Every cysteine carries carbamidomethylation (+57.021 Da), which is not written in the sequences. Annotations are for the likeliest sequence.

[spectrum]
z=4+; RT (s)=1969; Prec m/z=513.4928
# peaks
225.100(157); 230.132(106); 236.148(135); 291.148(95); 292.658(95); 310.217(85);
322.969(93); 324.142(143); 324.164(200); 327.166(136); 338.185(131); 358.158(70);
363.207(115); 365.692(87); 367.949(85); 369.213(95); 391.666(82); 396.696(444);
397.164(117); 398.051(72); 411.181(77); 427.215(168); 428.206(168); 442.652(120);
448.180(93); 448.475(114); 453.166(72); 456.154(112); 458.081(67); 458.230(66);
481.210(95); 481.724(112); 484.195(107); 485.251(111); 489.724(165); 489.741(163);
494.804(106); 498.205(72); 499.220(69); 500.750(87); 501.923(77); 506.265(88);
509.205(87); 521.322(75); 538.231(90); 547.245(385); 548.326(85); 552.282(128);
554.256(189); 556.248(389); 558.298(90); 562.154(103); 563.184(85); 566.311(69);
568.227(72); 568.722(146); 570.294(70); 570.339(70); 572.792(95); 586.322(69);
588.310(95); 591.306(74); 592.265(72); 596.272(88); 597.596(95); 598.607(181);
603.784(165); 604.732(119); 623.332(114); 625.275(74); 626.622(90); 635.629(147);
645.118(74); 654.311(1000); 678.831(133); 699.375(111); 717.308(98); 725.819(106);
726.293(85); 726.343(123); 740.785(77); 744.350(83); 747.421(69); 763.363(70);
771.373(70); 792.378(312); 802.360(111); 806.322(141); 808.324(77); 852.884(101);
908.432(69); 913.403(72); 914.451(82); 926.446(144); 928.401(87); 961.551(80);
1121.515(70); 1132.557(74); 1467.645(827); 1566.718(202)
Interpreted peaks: y10++ = 654.31 | y11 = 1467.65 | y6++ = 396.70 | y4 = 556.25 | y8++ = 547.25 | y6 = 792.38 | y12 = 1566.72 | y7++ = 489.72 | y9++ = 603.78 | LSH internal = 338.19 | b6-H2O = 726.34 | HVC internal = 397.16 | b4 = 485.25 | SHVC internal = 484.20 | y11-NH3++ = 725.82 | b5++ = 292.66 | y7-NH3++ = 481.21 | y14+++ = 597.60 | y4-H2O = 538.23 | b6 = 744.35 | b5-H2O = 566.31
Peptide call: FLSHVCTLDWHVEHDR, probability 99%
Formula: C91H131N27O26S
Calculated monoisotopic mass: 2049.9479 Da
Organism: Caulobacter vibrioides
Measured neutral mass: 2049.942 Da
Residues the ladder does not order: F1-L2, S3-H4, H11-V12, E13-R16

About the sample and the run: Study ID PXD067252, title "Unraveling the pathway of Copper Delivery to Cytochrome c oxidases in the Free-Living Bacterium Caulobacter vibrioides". The specimen is from Caulobacter vibrioides NA1000. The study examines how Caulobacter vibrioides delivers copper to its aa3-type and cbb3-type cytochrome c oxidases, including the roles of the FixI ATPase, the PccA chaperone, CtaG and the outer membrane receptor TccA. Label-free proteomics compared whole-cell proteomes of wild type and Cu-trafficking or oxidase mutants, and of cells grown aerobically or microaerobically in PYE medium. Sample conditions: strain: NA1000; material: whole cells. Enzyme used for proteolysis: trypsin. Recorded on timsTOF Pro.